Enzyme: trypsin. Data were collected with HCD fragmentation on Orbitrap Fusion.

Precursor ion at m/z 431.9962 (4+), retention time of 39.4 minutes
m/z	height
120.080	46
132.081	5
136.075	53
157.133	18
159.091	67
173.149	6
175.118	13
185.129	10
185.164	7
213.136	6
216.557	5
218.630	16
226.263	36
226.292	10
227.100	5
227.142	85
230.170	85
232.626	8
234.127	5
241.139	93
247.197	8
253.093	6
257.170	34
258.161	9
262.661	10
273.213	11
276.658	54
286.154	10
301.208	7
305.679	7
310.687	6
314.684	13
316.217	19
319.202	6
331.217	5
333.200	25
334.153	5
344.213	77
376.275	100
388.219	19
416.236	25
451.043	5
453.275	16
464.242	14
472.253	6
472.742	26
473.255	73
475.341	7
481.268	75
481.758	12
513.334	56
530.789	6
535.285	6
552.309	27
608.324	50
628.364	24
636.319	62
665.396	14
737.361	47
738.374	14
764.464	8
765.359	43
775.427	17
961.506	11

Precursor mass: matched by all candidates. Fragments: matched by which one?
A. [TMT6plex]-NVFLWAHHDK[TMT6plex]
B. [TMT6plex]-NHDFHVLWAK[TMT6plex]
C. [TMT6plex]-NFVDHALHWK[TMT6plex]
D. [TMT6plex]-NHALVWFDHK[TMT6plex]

Option D: [TMT6plex]-NHALVWFDHK[TMT6plex].

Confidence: 0.99
Peak identities: [(120.08, "imm F"), (157.13, "internal AL-CO"), (159.09, "imm W"), (185.13, "internal AL"), (230.17, "cleaved tag"), (232.63, "b2-NH3²⁺"), (241.14, "b2²⁺"), (253.09, "internal DH"), (257.17, "y2²⁺"), (258.16, "internal VW-CO"), (276.66, "b3²⁺"), (286.15, "internal VW"), (305.68, "y3-H2O²⁺"), (314.68, "y3²⁺"), (316.22, "a1"), (333.20, "b4²⁺"), (334.15, "internal WF"), (344.21, "b1"), (376.28, "y1"), (388.22, "y4²⁺"), (453.28, "a2"), (464.24, "b2-NH3"), (472.25, "y5-H2O²⁺"), (472.74, "y5-NH3²⁺"), (481.27, "b2"), (513.33, "y2"), (530.79, "y6²⁺"), (535.29, "b3-NH3"), (552.31, "b3"), (628.36, "y3"), (665.40, "b4"), (764.46, "b5"), (775.43, "y4"), (961.51, "y5")]